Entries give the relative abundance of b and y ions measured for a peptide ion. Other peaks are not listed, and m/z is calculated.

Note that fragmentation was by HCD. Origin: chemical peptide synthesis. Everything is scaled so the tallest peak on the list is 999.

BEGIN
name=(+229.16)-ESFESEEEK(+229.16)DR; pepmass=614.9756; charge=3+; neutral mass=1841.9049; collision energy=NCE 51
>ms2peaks
	175.119;999 = y1
	290.146;80 = y2
	324.206;40 = y3^2
	359.213;509 = b1
	388.727;20 = y4^2
	446.245;659 = b2
	453.248;10 = y5^2
	561.285;20 = y7^2
	593.313;300 = b3
	647.404;30 = y3
	722.356;250 = b4
	776.446;20 = y4
	809.388;90 = b5
	905.489;20 = y5
	938.430;60 = b6
	1067.473;30 = b7
	1121.564;20 = y7
	1250.606;10 = y8
END

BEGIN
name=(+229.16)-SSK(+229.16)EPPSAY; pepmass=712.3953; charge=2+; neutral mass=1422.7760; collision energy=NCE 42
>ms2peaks
	182.081;130 = y1
	253.118;80 = y2
	317.202;190 = b1
	340.150;40 = y3
	404.234;160 = b2
	437.203;300 = y4
	445.771;879 = b4^2
	494.297;729 = b5^2
	534.256;999 = y5
	542.824;70 = b6^2
	586.340;350 = b7^2
	621.858;80 = b8^2
	761.492;180 = b3
	890.535;280 = b4
	987.588;60 = b5
	1020.556;20 = y7
	1107.588;30 = y8
END

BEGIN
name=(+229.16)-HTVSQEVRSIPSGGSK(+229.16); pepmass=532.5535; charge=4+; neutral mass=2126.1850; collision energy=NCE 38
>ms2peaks
	184.118;70 = b1^2
	232.158;190 = y2^2
	234.642;180 = b2^2
	260.668;40 = y3^2
	284.176;110 = b3^2
	327.692;70 = b4^2
	367.229;360 = b1
	376.276;999 = y1
	381.221;160 = y6^2
	391.722;40 = b5^2
	418.565;160 = b9^3
	456.243;130 = b6^2
	463.308;440 = y2
	468.277;490 = b2
	520.329;310 = y3
	559.330;60 = y9^2
	567.345;140 = b3
	577.351;589 = y4
	583.828;180 = b8^2
	608.864;200 = y10^2
	627.344;819 = b9^2
	654.377;130 = b4
	664.383;659 = y5
	673.385;250 = y11^2
	683.886;589 = b10^2
	737.415;220 = y12^2
	761.435;200 = y6
	775.928;90 = b12^2
	780.931;430 = y13^2
	804.439;60 = b13^2
	832.950;80 = b14^2
	911.478;60 = b6
END

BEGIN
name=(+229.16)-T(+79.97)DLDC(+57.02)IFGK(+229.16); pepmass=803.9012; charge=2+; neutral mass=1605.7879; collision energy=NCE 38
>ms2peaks
	376.276;549 = y1
	411.184;200 = b1
	433.297;769 = y2
	526.211;240 = b2
	580.366;999 = y3
	693.450;350 = y4
	853.480;749 = y5
	968.507;290 = y6
	1081.591;290 = y7
	1196.618;170 = y8
END

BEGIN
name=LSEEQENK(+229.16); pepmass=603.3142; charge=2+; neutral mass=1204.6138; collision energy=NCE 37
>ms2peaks
	201.123;200 = b2
	376.276;739 = y1
	490.319;979 = y2
	619.361;999 = y3
	747.420;490 = y4
	876.462;310 = y5
END

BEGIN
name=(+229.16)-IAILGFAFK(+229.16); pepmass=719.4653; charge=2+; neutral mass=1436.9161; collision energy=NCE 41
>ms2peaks
	343.254;539 = b1
	376.276;330 = y1
	414.291;999 = b2
	523.344;300 = y2
	527.375;609 = b3
	594.381;270 = y3
	640.460;230 = b4
	697.481;230 = b5
	741.450;140 = y4
	798.471;420 = y5
	844.549;140 = b6
	911.555;290 = y6
	915.586;130 = b7
	1024.639;100 = y7
	1062.655;40 = b8
	1095.676;210 = y8
END

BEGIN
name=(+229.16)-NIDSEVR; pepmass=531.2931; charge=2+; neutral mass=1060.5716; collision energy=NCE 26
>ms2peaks
	175.119;200 = y1
	274.187;999 = y2
	344.213;20 = b1
	457.297;30 = b2
	490.262;569 = y4
	572.324;619 = b3
	659.356;30 = b4
	718.373;20 = y6
	788.399;939 = b5
	887.467;130 = b6
END

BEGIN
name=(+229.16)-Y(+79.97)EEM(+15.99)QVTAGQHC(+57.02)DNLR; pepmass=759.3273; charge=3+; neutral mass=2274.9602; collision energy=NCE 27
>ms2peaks
	175.119;406 = y1
	288.203;94 = y2
	402.246;666 = y3
	407.685;801 = y6^2
	473.200;83 = b1
	500.225;666 = y8^2
	517.273;260 = y4
	535.743;697 = y9^2
	586.267;999 = y10^2
	602.242;156 = b2
	635.802;291 = y11^2
	677.304;811 = y5
	731.285;635 = b3
	773.348;83 = y13^2
	800.339;281 = b11^2
	814.362;906 = y6
	878.320;614 = b4
	937.868;125 = b13^2
	994.889;62 = b14^2
	999.443;822 = y8
	1006.379;510 = b5
	1051.432;52 = b15^2
	1070.480;551 = y9
	1105.447;271 = b6
	1171.527;864 = y10
	1270.596;125 = y11
	1398.654;52 = y12
	1462.612;83 = b10
END

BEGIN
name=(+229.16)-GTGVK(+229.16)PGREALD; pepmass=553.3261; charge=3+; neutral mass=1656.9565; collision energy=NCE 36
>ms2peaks
	134.045;40 = y1
	247.129;80 = y2
	287.192;40 = b1
	388.239;30 = b2
	445.261;70 = b3
	451.297;999 = b5^2
	528.334;50 = b7^2
	544.329;80 = b4
	557.825;60 = y8^2
	603.310;10 = y5
	635.869;80 = y10^2
	660.331;20 = y6
	670.906;70 = b9^2
	686.393;100 = y11^2
	706.425;60 = b10^2
	757.384;250 = y7
	901.587;10 = b5
	1114.642;20 = y8
	1213.710;10 = y9
END

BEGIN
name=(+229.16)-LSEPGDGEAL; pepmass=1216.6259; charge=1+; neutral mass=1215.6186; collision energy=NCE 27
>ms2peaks
	343.254;180 = b1
	430.286;130 = b2
	559.329;869 = b3
	656.382;40 = b4
	658.304;549 = y7
	713.403;50 = b5
	787.347;30 = y8
	828.430;999 = b6
	874.379;40 = y9
	885.452;60 = b7
	1014.494;230 = b8
	1085.531;200 = b9
END

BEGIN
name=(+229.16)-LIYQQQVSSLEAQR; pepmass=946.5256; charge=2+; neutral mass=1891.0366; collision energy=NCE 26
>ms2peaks
	175.119;380 = y1
	303.178;70 = y2
	343.254;989 = b1
	374.215;490 = y3
	456.338;999 = b2
	503.257;120 = y4
	616.341;60 = y5
	619.402;400 = b3
	703.373;130 = y6
	747.460;360 = b4
	775.402;20 = y13^2
	790.405;340 = y7
	875.519;270 = b5
	889.474;210 = y8
	1003.577;270 = b6
	1017.532;240 = y9
	1102.646;280 = b7
	1145.591;260 = y10
	1189.678;100 = b8
	1273.650;260 = y11
	1276.710;50 = b9
	1436.713;509 = y12
	1518.837;180 = b11
	1549.797;330 = y13
	1589.874;50 = b12
END

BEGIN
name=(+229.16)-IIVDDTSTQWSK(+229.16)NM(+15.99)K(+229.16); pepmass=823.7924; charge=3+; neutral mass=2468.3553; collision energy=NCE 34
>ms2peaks
	343.254;999 = b1
	376.276;371 = y1
	456.338;599 = b2
	523.311;29 = y2
	541.326;57 = y5^2
	555.407;285 = b3
	634.365;114 = y6^2
	637.354;86 = y3
	670.434;457 = b4
	698.395;57 = y7^2
	748.918;29 = y8^2
	785.461;485 = b5
	842.958;143 = y10^2
	886.508;86 = b6
	900.472;86 = y11^2
	917.012;114 = b12^2
	957.985;86 = y12^2
	973.540;57 = b7
	974.033;86 = b13^2
	1007.519;86 = y13^2
	1064.061;86 = y14^2
	1074.588;57 = b8
	1081.644;57 = y5
	1202.647;57 = b9
END

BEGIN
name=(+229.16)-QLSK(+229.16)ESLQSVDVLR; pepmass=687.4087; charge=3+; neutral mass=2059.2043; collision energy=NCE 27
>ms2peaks
	175.119;40 = y1
	358.229;20 = b1
	387.271;90 = y3
	522.826;20 = b5^2
	566.342;20 = b6^2
	622.884;30 = b7^2
	688.399;999 = y6
	837.477;90 = b11^2
	851.999;10 = y13^2
	887.012;20 = b12^2
	943.554;20 = b13^2
END